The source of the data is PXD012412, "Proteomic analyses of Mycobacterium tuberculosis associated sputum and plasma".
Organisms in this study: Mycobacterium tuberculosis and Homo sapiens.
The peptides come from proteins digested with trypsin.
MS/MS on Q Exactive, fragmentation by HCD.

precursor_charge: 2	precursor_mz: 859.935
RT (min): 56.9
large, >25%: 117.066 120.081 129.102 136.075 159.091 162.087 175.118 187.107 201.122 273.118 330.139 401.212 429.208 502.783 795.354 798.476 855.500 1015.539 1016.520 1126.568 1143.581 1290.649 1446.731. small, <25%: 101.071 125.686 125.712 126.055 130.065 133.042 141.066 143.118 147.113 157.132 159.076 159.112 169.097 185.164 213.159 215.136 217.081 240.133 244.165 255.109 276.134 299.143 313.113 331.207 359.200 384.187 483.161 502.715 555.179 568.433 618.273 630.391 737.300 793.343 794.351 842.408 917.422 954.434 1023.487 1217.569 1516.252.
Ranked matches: {"[+57.0215]-SQGVFQC[+57.0215]GPASVIGVR": "70%"}
Precursor neutral mass: 1717.855 Da
Peak annotations:
  175.118 y1
  331.207 y3
  630.391 y6
  798.476 y8
  855.500 y9
  1015.539 y10
  1143.581 y11
  1290.649 y12
  1446.731 y14
  273.118 b2
  330.139 b3
  429.208 b4
  1126.568 y11-NH3
  255.109 b2-H2O
  313.113 b3-NH3
  117.066 a1
  401.212 a4
  141.066 int AS-H2O
  159.076 int AS
  159.112 int SV-CO
  169.097 int PA
  185.164 int VI-CO
  187.107 int SV
  213.159 int VI
  276.134 int FQ
  101.071 Q immonium
  120.081 F immonium
  133.042 C(cam) immonium